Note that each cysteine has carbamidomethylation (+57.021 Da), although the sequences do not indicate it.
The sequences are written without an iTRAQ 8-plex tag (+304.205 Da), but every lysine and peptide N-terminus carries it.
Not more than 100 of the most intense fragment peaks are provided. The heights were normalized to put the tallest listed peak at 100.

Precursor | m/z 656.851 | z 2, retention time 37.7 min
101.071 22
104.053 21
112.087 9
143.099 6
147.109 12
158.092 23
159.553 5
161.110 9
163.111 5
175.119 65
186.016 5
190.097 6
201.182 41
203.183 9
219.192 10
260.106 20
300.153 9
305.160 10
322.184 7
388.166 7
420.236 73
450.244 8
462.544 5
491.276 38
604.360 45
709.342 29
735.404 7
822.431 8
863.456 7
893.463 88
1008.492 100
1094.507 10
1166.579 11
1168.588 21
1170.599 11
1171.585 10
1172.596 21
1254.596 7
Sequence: DAIMQQFR
Match confidence: firm
Modifications: only the fixed ones | Elemental formula: C50[13C]7H93N16[15N]O16S | Matched intensity: 61% | Cleavages seen: 7 of 7 | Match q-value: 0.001 | Stretches of unproven order: none
Marked peaks:
- 101.071: imm(Q)
- 104.053: imm(M)
- 112.087: imm(R-NH3)
- 158.092: y1-NH3
- 175.119: y1
- 260.106: MQ internal
- 305.160: y2-NH3
- 322.184: y2
- 388.166: MQQ internal
- 420.236: b1
- 450.244: y3
- 491.276: b2
- 604.360: b3
- 709.342: y5
- 735.404: b4
- 822.431: y6
- 863.456: b5
- 893.463: y7

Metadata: The sample originates from Prorocentrum donghaiense. The study asks how temperature changes the proteome of the marine dinoflagellate Prorocentrum donghaiense. Cultures were acclimated semi-continuously at 19, 22, 25 and 28 °C, and two biological replicates per temperature were combined in one iTRAQ 8-plex set that was fractionated before LC-MS/MS. Experimental condition: material: cells; medium: K medium in filtered seawater (30 psu); itraq mix: 19, 22, 25 and 28 °C, two biological replicates each. The peptides result from digestion with trypsin. Mass spectrometer Q Exactive, fragmentation HCD.